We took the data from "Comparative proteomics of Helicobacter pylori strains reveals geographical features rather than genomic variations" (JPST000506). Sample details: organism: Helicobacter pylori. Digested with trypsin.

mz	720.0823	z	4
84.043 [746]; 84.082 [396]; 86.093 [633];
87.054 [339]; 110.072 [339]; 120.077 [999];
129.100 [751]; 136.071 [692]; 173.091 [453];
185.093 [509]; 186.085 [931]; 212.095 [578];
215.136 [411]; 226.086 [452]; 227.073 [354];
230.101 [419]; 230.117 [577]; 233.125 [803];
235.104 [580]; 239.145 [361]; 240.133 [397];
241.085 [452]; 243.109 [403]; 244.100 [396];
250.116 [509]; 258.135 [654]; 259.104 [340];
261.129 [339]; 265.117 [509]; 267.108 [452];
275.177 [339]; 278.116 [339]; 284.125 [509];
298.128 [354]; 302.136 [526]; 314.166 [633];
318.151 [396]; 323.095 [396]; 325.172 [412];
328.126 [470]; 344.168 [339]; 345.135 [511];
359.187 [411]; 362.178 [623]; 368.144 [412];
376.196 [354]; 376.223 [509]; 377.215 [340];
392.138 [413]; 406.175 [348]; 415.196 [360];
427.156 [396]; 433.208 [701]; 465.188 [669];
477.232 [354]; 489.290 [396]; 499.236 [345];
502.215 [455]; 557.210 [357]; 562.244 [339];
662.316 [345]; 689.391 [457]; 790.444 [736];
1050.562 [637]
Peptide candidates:
- ANAQNYTTQDFEENNSPYTAEITQK (very likely)
Modified residues: none
Chemical formula: C122H181N33O48
Error: +9.2 ppm
Backbone bonds with an ion: 9 of 24
Neutral mass: 2876.300 Da
Order not fixed by the main ion series: A1-N2, A3-N5, T7-S16, P17-Y18, A20-E21, Q24-K25
What each peak is: 84.043 (imm E-H2O) | 84.082 (imm K-NH3) | 87.054 (imm N) | 186.085 (b2) | 258.135 (y2-NH3) | 275.177 (y2) | 359.187 (y3-NH3) | 368.144 (b4-NH3) | 376.223 (y3) | 489.290 (y4) | 499.236 (b5) | 662.316 (b6) | 689.391 (y6) | 790.444 (y7) | 1050.562 (y9)